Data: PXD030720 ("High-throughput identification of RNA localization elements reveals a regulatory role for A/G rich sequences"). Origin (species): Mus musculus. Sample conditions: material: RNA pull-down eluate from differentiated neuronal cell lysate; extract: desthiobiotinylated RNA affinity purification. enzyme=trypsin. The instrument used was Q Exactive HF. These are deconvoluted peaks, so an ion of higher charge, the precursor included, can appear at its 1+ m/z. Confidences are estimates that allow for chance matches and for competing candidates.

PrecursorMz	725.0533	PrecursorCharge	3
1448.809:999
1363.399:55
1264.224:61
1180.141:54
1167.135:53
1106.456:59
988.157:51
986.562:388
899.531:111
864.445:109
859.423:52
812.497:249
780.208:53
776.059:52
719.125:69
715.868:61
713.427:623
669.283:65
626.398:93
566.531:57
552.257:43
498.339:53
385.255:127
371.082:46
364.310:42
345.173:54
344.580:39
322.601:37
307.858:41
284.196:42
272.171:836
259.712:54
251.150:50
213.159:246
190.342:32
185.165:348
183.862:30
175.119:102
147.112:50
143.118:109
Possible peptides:
1. IVASTNGISNTESSVSQLIPR, 99%
Molecular formula: C91H157N27O34 | Calculated monoisotopic mass: 2172.1386 Da | Error: -0.3 ppm | Matched intensity: 56% | Bonds covered: 11 of 20 | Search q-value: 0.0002 | Taxon: Mus musculus | Measured neutral mass: 2172.138 Da | Order not shown by the fragments: I1-V2, S4-E12
Peaks accounted for: 175.119: y1, 272.171: y2, 385.255: y3, 498.339: y4, 626.398: y5, 713.427: y6, 812.497: y7, 899.531: y8, 986.562: y9, 213.159: b2, 284.196: b3, 185.165: a2